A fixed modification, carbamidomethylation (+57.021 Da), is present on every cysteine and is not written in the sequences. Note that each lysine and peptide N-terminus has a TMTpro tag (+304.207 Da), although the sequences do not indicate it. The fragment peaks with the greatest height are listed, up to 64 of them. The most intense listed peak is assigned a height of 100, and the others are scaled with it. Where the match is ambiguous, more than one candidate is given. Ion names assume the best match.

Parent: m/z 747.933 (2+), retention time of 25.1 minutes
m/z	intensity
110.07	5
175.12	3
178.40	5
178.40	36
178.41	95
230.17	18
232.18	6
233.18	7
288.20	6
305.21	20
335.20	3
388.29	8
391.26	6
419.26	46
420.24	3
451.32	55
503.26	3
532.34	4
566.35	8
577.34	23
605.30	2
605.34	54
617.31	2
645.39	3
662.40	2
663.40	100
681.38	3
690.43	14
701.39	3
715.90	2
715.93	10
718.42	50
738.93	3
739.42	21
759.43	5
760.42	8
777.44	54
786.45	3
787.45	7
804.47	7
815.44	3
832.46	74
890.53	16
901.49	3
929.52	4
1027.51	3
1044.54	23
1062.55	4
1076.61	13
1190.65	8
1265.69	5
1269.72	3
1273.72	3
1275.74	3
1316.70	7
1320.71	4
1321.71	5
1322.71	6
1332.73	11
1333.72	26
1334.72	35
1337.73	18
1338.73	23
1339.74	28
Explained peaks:
305.21,cleaved tag
391.26,a1+
419.26,b1+
451.32,y1+
566.35,y2+
577.34,a2+
605.34,b2+
645.39,y3-H2O+
663.40,y3+
690.43,a3+
701.39,b3-NH3+
718.42,b3+
738.93,p-H2O++
739.42,p-NH3++
759.43,y4-H2O+
760.42,y4-NH3+
777.44,y4+
804.47,a4+
815.44,b4-NH3+
832.46,b4+
890.53,y5+
929.52,b5+
1027.51,b6-NH3+
1044.54,b6+
1076.61,y6+
Possible sequences:
  NWINPDK - 99%
Modified residues: only the fixed ones | Molecular formula: C56[13C]14H109N13[15N]4O18 | Bonds covered: 6 of 6 | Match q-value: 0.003 | Taxon: Homo sapiens | Precursor neutral mass: 1493.851 Da

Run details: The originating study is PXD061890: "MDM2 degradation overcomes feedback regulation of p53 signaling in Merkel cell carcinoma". The sample under study is from Homo sapiens. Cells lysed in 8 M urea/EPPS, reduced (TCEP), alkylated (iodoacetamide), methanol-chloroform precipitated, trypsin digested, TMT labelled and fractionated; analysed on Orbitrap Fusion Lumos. Cleaved with trypsin. The fragmentation method was HCD, and the measurements were made on Orbitrap Fusion Lumos.